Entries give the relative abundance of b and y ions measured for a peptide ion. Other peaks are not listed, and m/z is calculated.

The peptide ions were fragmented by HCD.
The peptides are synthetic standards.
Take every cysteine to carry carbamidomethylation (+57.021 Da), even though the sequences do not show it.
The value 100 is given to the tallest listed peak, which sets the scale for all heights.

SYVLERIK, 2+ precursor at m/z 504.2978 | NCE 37
147.113  4 = y1, 251.103  60 = b2, 260.197  2 = y2, 329.716  4 = y5^2,
350.171  9 = b3, 379.250  7 = y6^2, 416.298  15 = y3, 460.782  2 = y7^2,
545.341  33 = y4, 658.425  100 = y5, 748.399  4 = b6, 757.493  84 = y6,
920.556  2 = y7

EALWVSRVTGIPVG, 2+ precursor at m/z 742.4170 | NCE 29
175.108  3 = y2, 201.087  8 = b2, 272.160  100 = y3, 314.171  5 = b3,
385.245  2 = y4, 500.250  4 = b4, 550.298  2 = b10^2, 599.319  2 = b5,
606.840  2 = b11^2, 655.367  3 = b12^2, 798.483  2 = y8, 842.452  2 = b7,
885.515  9 = y9, 941.520  3 = b8, 984.584  10 = y10, 1042.568  6 = b9,
1099.589  15 = b10, 1170.663  9 = y11, 1212.674  80 = b11

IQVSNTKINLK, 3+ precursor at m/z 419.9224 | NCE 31
147.113  91 = y1, 242.150  47 = b2, 260.197  44 = y2, 341.218  14 = b3,
358.737  5 = y6^2, 374.240  58 = y3, 415.758  33 = y7^2, 428.250  4 = b4,
459.274  100 = y8^2, 487.324  86 = y4, 508.809  84 = y9^2, 572.838  21 = y10^2,
615.419  56 = y5, 716.466  61 = y6, 771.436  28 = b7, 830.509  40 = y7,
917.541  93 = y8, 998.563  4 = b9

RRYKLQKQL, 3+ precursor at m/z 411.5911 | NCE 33
132.102  14 = y1, 157.108  4 = b2^2, 260.160  2 = y2, 302.688  4 = b4^2,
359.230  11 = b5^2, 423.259  35 = b6^2, 476.273  4 = b3, 487.306  100 = b7^2,
551.336  9 = b8^2, 717.452  3 = b5, 845.510  3 = b6

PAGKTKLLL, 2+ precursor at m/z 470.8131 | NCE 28
132.102  7 = y1, 169.097  25 = b2, 226.119  4 = b3, 245.186  18 = y2,
292.182  2 = b6^2, 348.724  11 = b7^2, 354.214  7 = b4, 386.768  6 = y7^2,
405.266  100 = b8^2, 422.287  21 = y8^2, 455.261  3 = b5, 486.365  3 = y4,
583.356  7 = b6, 587.413  10 = y5, 696.440  17 = b7, 715.508  3 = y6,
772.529  36 = y7, 809.524  6 = b8, 843.566  28 = y8

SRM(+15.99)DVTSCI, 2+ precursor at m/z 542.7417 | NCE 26
132.102  33 = y1, 244.140  4 = b2, 292.133  92 = y2, 303.139  5 = b5^2,
353.663  21 = b6^2, 379.165  34 = y3, 391.176  3 = b3, 397.179  14 = b7^2,
477.194  17 = b8^2, 480.212  20 = y4, 506.203  13 = b4, 605.271  61 = b5,
706.319  73 = b6, 793.351  100 = b7, 953.382  69 = b8

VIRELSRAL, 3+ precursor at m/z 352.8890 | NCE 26
132.102  1 = y1, 422.754  41 = y7^2, 446.272  10 = y4, 479.296  100 = y8^2,
498.303  2 = b4, 559.356  2 = y5, 688.399  3 = y6

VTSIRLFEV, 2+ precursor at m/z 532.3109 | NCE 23
118.086  14 = y1, 201.123  43 = b2, 247.129  9 = y2, 394.197  3 = y3,
409.250  2 = b7^2, 432.253  2 = y7^2, 473.771  21 = b8^2, 482.777  6 = y8^2,
507.281  2 = y4, 557.341  6 = b5, 663.382  9 = y5, 670.425  8 = b6,
776.466  11 = y6, 817.493  28 = b7, 863.499  100 = y7, 946.536  30 = b8,
964.546  29 = y8

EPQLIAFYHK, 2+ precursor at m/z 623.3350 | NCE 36
147.113  15 = y1, 284.172  100 = y2, 355.161  7 = b3, 447.235  41 = y3,
468.245  4 = b4, 594.303  30 = y4, 665.341  89 = y5, 778.425  56 = y6,
891.509  22 = y7, 1019.567  7 = y8

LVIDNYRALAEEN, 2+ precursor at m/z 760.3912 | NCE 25
133.061  43 = y1, 213.160  100 = b2, 262.103  43 = y2, 326.244  11 = b3,
391.146  21 = y3, 462.183  29 = y4, 555.314  5 = b5, 565.322  11 = b10^2,
575.267  5 = y5, 629.843  20 = b11^2, 646.304  7 = y6, 654.315  19 = y11^2,
694.364  22 = b12^2, 802.405  17 = y7, 874.478  14 = b7, 945.515  15 = b8,
965.469  16 = y8, 1058.599  65 = b9, 1129.636  57 = b10, 1194.539  50 = y10,
1258.679  52 = b11, 1307.623  76 = y11, 1387.722  23 = b12

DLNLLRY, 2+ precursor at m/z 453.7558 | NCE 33
182.081  6 = y1, 229.118  15 = b2, 338.182  13 = y2, 343.161  9 = b3,
451.266  32 = y3, 564.350  30 = y4, 678.393  100 = y5, 725.430  2 = b6